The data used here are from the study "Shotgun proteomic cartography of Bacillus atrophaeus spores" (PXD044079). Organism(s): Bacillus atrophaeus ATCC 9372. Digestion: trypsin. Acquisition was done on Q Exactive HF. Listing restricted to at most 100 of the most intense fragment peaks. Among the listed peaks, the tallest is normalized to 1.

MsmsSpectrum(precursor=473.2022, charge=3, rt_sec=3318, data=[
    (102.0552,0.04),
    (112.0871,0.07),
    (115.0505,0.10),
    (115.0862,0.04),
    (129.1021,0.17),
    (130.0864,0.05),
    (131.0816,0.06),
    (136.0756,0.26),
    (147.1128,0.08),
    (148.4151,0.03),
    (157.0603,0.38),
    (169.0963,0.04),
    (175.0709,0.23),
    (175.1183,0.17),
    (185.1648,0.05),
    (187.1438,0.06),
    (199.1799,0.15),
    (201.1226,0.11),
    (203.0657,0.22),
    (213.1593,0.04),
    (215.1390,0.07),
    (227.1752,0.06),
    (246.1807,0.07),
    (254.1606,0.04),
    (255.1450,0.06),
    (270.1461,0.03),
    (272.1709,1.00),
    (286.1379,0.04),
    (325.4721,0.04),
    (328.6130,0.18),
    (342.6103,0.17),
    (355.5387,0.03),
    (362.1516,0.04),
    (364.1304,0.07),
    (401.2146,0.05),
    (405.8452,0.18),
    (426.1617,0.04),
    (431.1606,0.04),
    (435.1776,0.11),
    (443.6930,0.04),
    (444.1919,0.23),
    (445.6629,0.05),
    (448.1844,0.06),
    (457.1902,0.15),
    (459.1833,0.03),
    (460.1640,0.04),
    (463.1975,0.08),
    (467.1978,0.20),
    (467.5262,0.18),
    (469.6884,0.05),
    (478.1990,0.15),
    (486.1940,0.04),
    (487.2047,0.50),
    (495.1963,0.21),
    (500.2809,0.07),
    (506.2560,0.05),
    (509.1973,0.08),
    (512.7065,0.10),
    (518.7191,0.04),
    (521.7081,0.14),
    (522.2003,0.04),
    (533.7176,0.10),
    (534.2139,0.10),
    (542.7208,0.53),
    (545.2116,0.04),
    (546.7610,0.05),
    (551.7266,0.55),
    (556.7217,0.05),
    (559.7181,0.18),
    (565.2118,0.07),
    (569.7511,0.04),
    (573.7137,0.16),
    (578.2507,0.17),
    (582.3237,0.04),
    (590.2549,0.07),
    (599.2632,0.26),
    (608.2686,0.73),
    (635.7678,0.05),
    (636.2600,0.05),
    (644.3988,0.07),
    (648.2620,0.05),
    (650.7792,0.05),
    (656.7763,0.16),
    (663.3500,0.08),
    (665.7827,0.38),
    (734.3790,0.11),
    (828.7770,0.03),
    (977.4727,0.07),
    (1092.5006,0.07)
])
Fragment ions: none made
Possible peptides: no peptide assigned
Measured neutral mass: 1416.585 Da